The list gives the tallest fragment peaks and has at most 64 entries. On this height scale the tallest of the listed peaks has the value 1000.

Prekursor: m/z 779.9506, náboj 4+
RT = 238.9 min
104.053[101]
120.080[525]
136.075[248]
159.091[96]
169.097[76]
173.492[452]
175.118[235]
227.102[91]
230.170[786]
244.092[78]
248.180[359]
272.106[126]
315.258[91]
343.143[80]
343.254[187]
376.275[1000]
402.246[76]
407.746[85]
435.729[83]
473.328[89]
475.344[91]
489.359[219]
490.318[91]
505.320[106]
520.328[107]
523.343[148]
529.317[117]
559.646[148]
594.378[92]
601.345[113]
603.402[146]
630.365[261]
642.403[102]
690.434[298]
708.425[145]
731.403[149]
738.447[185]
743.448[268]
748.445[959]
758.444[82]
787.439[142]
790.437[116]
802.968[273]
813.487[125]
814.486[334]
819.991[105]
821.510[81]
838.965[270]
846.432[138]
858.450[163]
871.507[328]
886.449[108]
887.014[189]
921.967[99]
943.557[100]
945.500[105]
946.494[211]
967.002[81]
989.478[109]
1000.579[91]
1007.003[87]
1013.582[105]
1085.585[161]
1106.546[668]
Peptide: (tmt)-ISELDAFLK(tmt)EPALNEANLSNLK(tmt) (0.99)
Formula: C132[13C]12H237N30[15N]3O42 | Mass error: -0.1 ppm | Intensity explained: 33% | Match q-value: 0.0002 | Order not shown by the fragments: S2-D5, A6-K9, P11-A12, E15-L18
Assignments: 120.080 (imm(F)); 230.170 (tag ion); 315.258 (a1); 343.254 (b1); 376.275 (y1); 489.359 (y2); 603.402 (y3); 690.434 (y4); 738.447 (b9(2+)); 787.439 (b5); 802.968 (b10(2+)); 887.014 (b12(2+)); 943.557 (b13(2+)); 1000.579 (b14(2+))

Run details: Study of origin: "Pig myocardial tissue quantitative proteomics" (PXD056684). The sample originates from Sus scrofa domesticus. Experimental condition: strain: Large White; material: myocardial tissue. Proteins were subjected to digestion with trypsin. Setup: Orbitrap Fusion, HCD.